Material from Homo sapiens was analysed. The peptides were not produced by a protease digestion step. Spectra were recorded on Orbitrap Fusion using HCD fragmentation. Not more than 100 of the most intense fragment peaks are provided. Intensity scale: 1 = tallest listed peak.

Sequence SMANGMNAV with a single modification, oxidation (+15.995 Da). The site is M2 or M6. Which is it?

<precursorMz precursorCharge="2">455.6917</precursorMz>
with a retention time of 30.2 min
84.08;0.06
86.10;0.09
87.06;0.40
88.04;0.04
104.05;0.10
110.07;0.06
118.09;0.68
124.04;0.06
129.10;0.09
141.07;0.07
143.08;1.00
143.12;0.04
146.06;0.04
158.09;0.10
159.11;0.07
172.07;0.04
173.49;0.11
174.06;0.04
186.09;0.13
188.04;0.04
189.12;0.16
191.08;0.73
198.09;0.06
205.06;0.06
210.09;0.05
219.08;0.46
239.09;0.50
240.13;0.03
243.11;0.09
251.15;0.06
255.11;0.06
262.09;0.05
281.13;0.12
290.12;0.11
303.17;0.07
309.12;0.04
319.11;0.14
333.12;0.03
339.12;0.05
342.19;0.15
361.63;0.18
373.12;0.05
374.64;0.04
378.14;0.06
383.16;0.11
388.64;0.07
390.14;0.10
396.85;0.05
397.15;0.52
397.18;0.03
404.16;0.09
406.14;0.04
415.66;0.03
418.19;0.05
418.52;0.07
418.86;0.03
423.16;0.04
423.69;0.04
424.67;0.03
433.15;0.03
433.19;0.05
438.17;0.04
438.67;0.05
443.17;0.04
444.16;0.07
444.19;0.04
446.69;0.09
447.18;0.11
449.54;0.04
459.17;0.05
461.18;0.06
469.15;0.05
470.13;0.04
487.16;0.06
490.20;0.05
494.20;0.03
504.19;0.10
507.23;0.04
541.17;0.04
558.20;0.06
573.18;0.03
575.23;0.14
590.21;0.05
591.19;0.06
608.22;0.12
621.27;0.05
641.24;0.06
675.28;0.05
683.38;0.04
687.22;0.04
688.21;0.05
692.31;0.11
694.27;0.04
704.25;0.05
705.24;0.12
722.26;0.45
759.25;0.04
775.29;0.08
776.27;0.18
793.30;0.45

SMANGM(ox)NAV, modified at M6. The site that agrees with b2 at 219.08, b3 at 290.12 and y7 at 692.31 is M6 and not M2.

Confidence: confident
Peak labels:
immonium N: 87.06
immonium M: 104.05
y1: 118.09
internal AN-28: 158.09
internal NG: 172.07
internal AN: 186.09
y2: 189.12
a2: 191.08
internal GM(ox): 205.06
b2: 219.08
internal ANG: 243.11
internal M(ox)N: 262.09
b3: 290.12
y3: 303.17
internal NGM(ox): 319.11
internal M(ox)NA: 333.12
internal ANGM(ox): 390.14
b4: 404.16
parent-64(2+): 423.69
internal NGM(ox)N: 433.15
a5: 433.19
b5-18: 443.17
b5-17: 444.16
parent-18(2+): 446.69
parent-17(2+): 447.18
b5: 461.18
y5-17: 490.20
y5: 507.23
b6-18: 590.21
b6-17: 591.19
b6: 608.22
y6: 621.27
y7-17: 675.28
y7: 692.31
a7: 694.27
b7-18: 704.25
b7-17: 705.24
b7: 722.26
b8-18: 775.29
b8-17: 776.27
b8: 793.30